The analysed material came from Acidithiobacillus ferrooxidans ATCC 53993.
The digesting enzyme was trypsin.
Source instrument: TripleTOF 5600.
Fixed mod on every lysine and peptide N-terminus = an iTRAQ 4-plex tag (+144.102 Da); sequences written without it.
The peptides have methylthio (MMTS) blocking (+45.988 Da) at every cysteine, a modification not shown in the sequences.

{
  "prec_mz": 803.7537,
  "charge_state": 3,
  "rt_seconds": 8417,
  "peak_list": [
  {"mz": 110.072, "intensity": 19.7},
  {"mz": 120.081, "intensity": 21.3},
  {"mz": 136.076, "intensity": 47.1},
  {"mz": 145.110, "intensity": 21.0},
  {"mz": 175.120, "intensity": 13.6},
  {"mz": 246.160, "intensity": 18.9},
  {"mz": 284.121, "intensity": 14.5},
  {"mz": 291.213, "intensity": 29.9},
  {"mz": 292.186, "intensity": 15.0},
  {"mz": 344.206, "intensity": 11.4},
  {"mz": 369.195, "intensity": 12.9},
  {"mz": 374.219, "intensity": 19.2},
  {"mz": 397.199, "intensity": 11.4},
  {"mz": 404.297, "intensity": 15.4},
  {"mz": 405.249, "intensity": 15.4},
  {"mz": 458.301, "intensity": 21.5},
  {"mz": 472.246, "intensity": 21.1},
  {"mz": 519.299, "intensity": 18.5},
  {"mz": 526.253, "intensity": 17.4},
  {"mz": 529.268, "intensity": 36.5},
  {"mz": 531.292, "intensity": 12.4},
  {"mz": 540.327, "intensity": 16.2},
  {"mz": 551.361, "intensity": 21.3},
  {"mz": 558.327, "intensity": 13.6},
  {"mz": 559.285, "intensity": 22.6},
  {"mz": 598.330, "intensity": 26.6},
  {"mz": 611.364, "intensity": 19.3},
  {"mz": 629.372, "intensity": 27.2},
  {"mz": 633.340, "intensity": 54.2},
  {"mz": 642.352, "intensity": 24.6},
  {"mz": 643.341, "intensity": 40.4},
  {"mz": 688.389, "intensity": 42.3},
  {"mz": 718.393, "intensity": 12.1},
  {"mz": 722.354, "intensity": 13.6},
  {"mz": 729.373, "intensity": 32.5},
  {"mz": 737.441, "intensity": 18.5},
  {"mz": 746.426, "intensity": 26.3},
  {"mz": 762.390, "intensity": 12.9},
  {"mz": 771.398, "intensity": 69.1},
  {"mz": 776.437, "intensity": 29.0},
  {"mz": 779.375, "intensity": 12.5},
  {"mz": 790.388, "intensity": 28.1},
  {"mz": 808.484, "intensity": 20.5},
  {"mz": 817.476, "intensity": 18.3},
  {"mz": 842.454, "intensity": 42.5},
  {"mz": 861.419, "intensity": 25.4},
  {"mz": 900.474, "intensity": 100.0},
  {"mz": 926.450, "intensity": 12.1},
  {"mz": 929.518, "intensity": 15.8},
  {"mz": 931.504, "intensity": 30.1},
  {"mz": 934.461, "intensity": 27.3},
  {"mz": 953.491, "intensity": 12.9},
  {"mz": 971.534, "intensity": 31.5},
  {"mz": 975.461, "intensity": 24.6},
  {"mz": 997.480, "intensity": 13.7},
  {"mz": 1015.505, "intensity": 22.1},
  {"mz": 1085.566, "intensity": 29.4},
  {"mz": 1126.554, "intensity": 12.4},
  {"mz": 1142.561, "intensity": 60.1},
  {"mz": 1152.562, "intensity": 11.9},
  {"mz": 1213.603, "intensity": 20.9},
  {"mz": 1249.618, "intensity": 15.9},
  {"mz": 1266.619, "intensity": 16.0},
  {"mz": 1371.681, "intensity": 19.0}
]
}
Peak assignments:
* 175.120 = y1
* 458.301 = y4
* 688.389 = y6
* 900.474 = y8
* 1015.505 = y9
* 1152.562 = y10
* 1266.619 = y11
* 519.299 = b3
* 633.340 = b4
* 746.426 = b5
* 817.476 = b6
* 931.504 = b7
* 861.419 = b14^2
* 997.480 = y9-H2O
* 110.072 = immonium H
* 120.081 = immonium F
* 145.110 = tag ion
Possible identities:
#1 FINNIANVINHDPDTEGLLR (99%)
PTMs: only the fixed ones
Formula: C103[13C]3H169N30[15N]O33
Theoretical neutral mass: 2408.2570 Da
Share of listed intensity explained: 31%
Bonds covered: 12 of 19
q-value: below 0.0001
Order not shown by the fragments: F1-N3, V8-I9, P13-D14, T15-E16, G17-L19